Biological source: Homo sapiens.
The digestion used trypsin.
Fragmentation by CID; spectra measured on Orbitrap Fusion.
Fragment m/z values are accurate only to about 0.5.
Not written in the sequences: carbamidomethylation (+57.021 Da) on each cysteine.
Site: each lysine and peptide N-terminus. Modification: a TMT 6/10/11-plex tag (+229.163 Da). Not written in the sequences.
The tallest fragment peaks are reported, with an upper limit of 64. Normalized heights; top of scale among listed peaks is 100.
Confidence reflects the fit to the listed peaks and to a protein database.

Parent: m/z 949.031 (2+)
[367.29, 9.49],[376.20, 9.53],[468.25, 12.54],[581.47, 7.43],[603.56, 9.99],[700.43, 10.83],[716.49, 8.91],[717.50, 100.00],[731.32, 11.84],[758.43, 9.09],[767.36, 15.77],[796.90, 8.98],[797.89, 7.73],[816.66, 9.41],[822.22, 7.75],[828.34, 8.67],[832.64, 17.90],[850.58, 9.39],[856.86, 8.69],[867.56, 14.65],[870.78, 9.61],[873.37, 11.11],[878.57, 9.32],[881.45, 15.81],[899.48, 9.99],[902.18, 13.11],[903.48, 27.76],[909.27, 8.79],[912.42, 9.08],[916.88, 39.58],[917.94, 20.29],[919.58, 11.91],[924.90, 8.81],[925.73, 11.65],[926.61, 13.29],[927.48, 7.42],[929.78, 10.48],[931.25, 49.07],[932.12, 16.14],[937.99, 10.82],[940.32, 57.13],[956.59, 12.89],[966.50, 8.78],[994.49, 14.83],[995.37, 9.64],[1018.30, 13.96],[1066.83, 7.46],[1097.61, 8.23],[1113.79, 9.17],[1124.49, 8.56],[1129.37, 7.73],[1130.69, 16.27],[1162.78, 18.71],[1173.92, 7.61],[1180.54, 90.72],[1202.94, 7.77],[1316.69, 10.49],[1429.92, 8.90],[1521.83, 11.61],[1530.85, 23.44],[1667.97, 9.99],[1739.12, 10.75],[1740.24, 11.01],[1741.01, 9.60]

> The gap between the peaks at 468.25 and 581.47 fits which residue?
Observed difference: 113.22. Matching residue: leucine or isoleucine (L/I). Residue mass: 113.08.

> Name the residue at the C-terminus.
The residue is lysine (K).

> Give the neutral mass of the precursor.
1896.047 Da, found by subtracting 1.00728 from the m/z and multiplying the difference by 2.

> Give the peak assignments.
367.29 b1, 376.20 y1, 468.25 b2, 581.47 b3, 700.43 y5-NH3, 717.50 y5, 767.36 b5, 881.45 b6, 903.48 y7, 940.32 precursor-H2O++, 966.50 a7, 994.49 b7, 995.37 b7 M+1, 1130.69 y9, 1180.54 b9, 1316.69 y11, 1521.83 b13, 1530.85 y13

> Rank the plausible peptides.
HTLGENIADNGGLK
Conf.: 0.99

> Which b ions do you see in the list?
b1, b2, b3, b5, b6, b7, b9 and b13.